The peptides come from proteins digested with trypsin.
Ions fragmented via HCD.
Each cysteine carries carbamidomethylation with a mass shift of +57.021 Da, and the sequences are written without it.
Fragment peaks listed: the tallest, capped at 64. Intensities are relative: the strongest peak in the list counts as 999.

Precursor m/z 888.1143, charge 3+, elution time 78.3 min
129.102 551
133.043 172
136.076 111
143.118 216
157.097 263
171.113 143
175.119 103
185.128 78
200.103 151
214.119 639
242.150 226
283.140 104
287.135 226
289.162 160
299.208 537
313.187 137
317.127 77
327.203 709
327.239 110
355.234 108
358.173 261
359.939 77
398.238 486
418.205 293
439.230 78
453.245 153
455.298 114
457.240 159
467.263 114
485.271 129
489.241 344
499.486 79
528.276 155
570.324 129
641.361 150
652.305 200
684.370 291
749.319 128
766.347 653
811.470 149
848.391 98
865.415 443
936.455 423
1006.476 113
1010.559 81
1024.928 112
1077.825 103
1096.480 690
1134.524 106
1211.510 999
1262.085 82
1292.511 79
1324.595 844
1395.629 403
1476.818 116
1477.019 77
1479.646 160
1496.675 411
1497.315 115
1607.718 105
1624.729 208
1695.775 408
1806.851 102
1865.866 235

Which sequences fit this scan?
1. [Carbamyl]-IGIASQALGIAQTALDCAVNYAENR, probability 99%

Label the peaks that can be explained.
a1 at 129.102 | Imm-C(cam) at 133.043 | Imm-Y at 136.076 | internal GI-CO at 143.118 | b1 at 157.097 | internal GI at 171.113 | y1 at 175.119 | internal IA at 185.128 | internal QA at 200.103 | b2 at 214.119 | internal GIA at 242.150 | internal ASQ at 287.135 | y2 at 289.162 | a3 at 299.208 | internal QAL at 313.187 | b3 at 327.203 | internal ALGI at 355.234 | internal ASQA at 358.173 | b4 at 398.238 | y3 at 418.205 | b5-H2O at 467.263 | b5 at 485.271 | y4 at 489.241 | y5 at 652.305 | b7 at 684.370 | y6-NH3 at 749.319 | y6 at 766.347 | y15 2+ at 848.391 | y7 at 865.415 | y8 at 936.455 | y9 at 1096.480 | y10 at 1211.510 | y11 at 1324.595 | y12 at 1395.629 | y13-NH3 at 1479.646 | y13 at 1496.675 | y14-NH3 at 1607.718 | y14 at 1624.729 | y15 at 1695.775 | y17 at 1865.866

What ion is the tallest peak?
m/z 1211.510 = y10; the last 10 residues (DCAVNYAENR), charge 1+.

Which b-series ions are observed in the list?
b1, b2, b3, b4, b5 and b7.

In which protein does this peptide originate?
Short-chain specific acyl-CoA dehydrogenase, mitochondrial (ACADS, P16219), residues 273 to 297.

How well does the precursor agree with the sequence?
Calc. m/z 888.1133, error +1.1 ppm.